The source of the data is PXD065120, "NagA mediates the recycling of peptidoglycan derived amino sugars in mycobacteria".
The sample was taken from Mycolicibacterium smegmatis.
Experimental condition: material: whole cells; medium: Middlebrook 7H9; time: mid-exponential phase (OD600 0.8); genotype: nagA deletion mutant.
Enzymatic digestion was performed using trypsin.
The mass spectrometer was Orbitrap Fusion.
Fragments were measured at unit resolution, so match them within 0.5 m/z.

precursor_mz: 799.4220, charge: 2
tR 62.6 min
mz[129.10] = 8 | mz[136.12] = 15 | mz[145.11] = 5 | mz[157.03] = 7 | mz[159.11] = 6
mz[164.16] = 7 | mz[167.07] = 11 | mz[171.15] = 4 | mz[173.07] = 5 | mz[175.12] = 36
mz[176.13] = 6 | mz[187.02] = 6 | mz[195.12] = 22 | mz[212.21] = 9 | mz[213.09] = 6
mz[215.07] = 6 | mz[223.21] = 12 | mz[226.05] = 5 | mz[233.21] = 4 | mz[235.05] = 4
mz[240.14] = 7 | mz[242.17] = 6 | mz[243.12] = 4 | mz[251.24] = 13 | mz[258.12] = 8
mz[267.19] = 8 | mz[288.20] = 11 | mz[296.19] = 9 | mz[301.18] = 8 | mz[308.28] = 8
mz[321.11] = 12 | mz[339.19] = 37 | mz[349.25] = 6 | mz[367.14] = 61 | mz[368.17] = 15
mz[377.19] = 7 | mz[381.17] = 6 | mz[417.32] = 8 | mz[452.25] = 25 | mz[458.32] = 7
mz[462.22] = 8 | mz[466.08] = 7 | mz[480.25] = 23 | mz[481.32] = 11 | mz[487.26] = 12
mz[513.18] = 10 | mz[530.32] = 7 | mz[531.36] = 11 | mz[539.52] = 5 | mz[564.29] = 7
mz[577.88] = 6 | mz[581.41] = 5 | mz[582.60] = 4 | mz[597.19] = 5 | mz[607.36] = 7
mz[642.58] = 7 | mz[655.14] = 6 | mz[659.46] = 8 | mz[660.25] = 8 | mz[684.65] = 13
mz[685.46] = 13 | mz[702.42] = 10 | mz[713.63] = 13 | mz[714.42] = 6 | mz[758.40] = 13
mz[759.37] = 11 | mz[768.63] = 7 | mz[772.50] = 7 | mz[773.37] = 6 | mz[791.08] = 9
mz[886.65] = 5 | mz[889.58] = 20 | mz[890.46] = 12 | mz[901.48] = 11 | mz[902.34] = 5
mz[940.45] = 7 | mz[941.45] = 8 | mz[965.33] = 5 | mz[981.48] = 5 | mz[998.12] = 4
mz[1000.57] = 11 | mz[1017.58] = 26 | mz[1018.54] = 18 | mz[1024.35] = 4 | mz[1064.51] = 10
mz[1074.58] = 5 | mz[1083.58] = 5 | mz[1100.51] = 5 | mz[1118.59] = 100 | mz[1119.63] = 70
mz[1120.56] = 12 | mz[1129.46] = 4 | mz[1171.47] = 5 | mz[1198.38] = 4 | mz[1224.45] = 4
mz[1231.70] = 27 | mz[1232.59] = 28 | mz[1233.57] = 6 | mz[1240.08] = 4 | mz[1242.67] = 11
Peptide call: ATGHITQMVELIER [0.99]
PTMs: none | Formula: C68H116N20O22S | Precursor mass error: +0.0 ppm | Share of listed intensity explained: 49% | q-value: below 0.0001 | Species: Mycolicibacterium smegmatis | Precursor neutral mass: 1596.829 Da | Order not shown by the fragments: A1-T2, G3-H4, I12-E13
What each peak is: {"a2": 145.11, "y1-H2O": 157.03, "b2": 173.07, "y1": 175.12, "b3-H2O": 212.21, "a4": 339.19, "b4-H2O": 349.25, "b4": 367.14, "b4 isotope": 368.17, "y3": 417.32, "a5": 452.25, "b5-H2O": 462.22, "b5": 480.25, "y4": 530.32, "b6": 581.41, "y5": 659.46, "y12^2": 713.63, "y6": 758.40, "y7": 889.58, "y7 isotope": 890.46, "y8": 1017.58, "y8 isotope": 1018.54, "y9-H2O": 1100.51, "y9": 1118.59, "y9 isotope": 1119.63, "y10": 1231.70}